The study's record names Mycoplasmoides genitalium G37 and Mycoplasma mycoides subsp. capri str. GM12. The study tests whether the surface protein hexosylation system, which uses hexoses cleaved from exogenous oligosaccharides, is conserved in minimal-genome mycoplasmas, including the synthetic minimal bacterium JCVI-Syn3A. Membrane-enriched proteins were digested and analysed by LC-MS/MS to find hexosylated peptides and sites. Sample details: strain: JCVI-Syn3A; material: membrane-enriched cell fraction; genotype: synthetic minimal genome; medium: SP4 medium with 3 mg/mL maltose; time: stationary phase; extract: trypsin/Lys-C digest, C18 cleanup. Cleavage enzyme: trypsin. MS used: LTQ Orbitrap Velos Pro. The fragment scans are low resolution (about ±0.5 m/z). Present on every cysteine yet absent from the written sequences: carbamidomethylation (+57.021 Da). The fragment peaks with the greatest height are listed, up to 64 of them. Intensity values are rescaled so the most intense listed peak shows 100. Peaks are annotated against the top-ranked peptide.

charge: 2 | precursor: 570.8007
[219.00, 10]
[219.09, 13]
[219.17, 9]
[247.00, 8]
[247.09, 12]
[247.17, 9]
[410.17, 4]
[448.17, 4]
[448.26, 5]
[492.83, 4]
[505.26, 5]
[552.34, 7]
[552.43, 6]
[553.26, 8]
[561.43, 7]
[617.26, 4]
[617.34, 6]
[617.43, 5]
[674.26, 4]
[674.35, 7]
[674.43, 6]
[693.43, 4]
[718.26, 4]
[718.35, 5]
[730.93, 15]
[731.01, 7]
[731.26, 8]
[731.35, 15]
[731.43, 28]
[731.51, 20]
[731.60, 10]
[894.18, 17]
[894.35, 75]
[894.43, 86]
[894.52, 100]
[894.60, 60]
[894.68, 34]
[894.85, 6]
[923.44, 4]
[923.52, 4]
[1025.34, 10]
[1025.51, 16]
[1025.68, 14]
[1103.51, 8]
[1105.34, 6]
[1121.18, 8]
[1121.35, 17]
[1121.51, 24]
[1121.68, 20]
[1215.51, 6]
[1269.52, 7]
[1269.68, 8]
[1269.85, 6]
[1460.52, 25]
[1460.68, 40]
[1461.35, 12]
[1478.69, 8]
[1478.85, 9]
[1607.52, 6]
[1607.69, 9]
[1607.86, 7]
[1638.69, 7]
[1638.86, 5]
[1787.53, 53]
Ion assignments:
448.26 y(4)
561.43 y(5)
674.35 y(6)
731.43 y(7)
894.52 y(8)
247.09 b(2)
410.17 b(3)
693.43 b(6)
923.44 b(8)
219.09 a(2)
552.34 a(5)
Putative peptide: FVYGLIDDAK
Probability: 85%
Chemical formula: C54H81N11O16
Precursor error: +0.5 ppm
Bond coverage: 6 of 9
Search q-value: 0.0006
Source protein: NADP-dependent glyceraldehyde-3-phosphate dehydrogenase (gapN, A0AAE2EJ73)
Position in protein: 330-339
Observed mass: 1139.587 Da
Specificity: one end was not made by the enzyme
Order not fixed by the main ion series: F1-V2, A9-K10